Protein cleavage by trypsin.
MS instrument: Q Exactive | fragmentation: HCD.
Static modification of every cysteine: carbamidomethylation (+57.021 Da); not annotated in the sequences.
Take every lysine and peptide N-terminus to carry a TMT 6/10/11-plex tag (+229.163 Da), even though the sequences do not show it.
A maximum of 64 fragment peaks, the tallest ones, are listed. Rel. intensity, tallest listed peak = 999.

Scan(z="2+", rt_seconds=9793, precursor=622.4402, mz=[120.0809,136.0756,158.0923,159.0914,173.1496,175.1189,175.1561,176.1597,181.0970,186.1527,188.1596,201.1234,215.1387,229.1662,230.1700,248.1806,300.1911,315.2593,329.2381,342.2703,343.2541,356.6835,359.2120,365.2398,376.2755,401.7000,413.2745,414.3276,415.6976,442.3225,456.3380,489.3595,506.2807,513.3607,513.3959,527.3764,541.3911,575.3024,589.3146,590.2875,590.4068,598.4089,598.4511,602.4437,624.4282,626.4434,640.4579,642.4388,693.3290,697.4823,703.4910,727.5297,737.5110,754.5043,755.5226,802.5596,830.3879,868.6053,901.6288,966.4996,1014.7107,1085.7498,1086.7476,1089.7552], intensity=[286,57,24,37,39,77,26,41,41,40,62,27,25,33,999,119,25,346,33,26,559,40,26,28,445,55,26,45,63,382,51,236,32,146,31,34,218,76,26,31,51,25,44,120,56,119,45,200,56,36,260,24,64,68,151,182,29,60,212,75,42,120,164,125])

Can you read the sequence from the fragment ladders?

The precursor at m/z 622.4402, charge 2+, has a neutral mass of 1242.866 Da.

y-ion series, C-terminus onward, starting at 19.018 (water plus a proton):
y1 376.2755: +357.2577 = K(+229.16)
y2 489.3595: +113.0840 = L/I
y3 602.4437: +113.0842 = L/I
y4 703.4910: +101.0473 = T
y5 802.5596: +99.0686 = V
y6 901.6288: +99.0692 = V
Beyond the last y ion, up to the whole peptide (MH+): 342.24 = L/I with the terminal +229.16

b series, N-terminal end first, starting from the mass of a proton (1.007):
b1 343.2541: +342.2468 = L/I with the terminal +229.16
b2 442.3225: +99.0684 = V
b3 541.3911: +99.0686 = V
b4 642.4388: +101.0477 = T
b5 755.5226: +113.0838 = L/I
b6 868.6053: +113.0827 = L/I
Remainder from the last b ion to MH+ minus water: 357.26 = K(+229.16)

Matched to IVVTLLK, 1242.868 Da calc. Caveat: nothing in these steps tells L from I.

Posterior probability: 90%
Other candidates: IVVTILK, 5%
Identified fragments under the best match:
| m/z | ion |
|---|---|
| 376.2755 | y1+ |
| 489.3595 | y2+ |
| 602.4437 | y3+ |
| 703.4910 | y4+ |
| 802.5596 | y5+ |
| 901.6288 | y6+ |
| 343.2541 | b1+ |
| 442.3225 | b2+ |
| 541.3911 | b3+ |
| 642.4388 | b4+ |
| 755.5226 | b5+ |
| 868.6053 | b6+ |
| 624.4282 | b4-H2O+ |
| 737.5110 | b5-H2O+ |
| 315.2593 | a1+ |
| 414.3276 | a2+ |
| 513.3959 | a3+ |
| 727.5297 | a5+ |
| 201.1234 | internal VT |
| 215.1387 | internal TL |
| 300.1911 | internal VVT |
| 413.2745 | internal VVTL |
| 230.1700 | tag ion |